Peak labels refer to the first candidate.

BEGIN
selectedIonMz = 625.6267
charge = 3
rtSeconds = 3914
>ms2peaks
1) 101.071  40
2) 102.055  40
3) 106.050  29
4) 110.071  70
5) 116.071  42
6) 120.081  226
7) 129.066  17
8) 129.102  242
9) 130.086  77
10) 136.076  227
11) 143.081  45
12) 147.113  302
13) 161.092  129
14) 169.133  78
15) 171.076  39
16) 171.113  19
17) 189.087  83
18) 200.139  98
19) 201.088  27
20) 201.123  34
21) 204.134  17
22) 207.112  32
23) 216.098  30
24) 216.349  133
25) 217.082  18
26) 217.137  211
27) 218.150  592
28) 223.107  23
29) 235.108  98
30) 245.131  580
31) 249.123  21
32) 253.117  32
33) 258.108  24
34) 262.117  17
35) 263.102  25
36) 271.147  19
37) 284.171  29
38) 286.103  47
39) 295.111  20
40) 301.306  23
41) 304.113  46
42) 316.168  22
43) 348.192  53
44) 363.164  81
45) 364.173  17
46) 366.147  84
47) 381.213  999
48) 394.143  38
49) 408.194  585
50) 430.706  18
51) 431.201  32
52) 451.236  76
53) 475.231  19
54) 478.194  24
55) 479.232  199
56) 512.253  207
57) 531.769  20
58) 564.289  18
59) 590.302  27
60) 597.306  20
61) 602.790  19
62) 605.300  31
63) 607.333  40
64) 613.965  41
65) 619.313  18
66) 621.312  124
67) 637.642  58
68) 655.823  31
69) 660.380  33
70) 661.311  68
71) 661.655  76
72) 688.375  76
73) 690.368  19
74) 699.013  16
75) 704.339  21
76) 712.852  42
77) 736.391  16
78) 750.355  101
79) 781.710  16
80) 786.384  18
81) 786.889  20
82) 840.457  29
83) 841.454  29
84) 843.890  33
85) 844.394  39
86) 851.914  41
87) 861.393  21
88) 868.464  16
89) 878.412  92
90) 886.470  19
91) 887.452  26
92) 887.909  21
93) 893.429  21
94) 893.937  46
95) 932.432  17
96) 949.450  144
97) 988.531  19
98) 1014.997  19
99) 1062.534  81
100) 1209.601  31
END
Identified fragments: 147.113 [y1 +K], 204.134 [y2 +G], 564.289 [y5 +CTR], 621.312 [y6 +G], 750.355 [y7 +E], 878.412 [y8 +Q], 949.450 [y9 +A], 475.231 [y9^2], 1062.534 [y10 +L], 531.769 [y10^2], 1209.601 [y11 +F], 605.300 [y11^2], 655.823 [y12^2 +T], 712.852 [y13^2 +N], 786.384 [y14^2 +F], 843.890 [y15^2 +D], 189.087 [b2 +TS], 304.113 [b3 +D], 129.102 [y1-H2O], 130.086 [y1-NH3], 861.393 [y8-NH3], 430.706 [y8-H2O^2], 431.201 [y8-NH3^2], 704.339 [y13-NH3^2], 171.076 [b2-H2O], 286.103 [b3-H2O], 161.092 [a2], 363.164 [internal FNT], 478.194 [internal DFNT], 101.071 [Q immonium], 102.055 [E immonium], 120.081 [F immonium], 786.889 [y14^2 M+1], 844.394 [y15^2 M+1]
What it could be:
1. TSDFNTFLAQEGCTRGK [confident]
Modifications: none | Mass error: -2.4 ppm | Explained intensity: 29% | Cleavages seen: 13 of 16 | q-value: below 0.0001 | Protein match: Cysteine and histidine-rich domain-containing protein 1 (Chordc1, Q9D1P4) | Location: 199-215 | Taxon: Mus musculus | Order not shown by the fragments: T1-S2, C13-R15

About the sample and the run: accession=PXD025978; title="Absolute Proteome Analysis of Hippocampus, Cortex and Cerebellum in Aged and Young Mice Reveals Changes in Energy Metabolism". Sample organism: Mus musculus. The sample: strain: C57BL/10J; extract: SDS lysate, MED FASP LysC and trypsin digest. Proteins were digested with trypsin. Note that the data were acquired on Q Exactive HF with HCD fragmentation.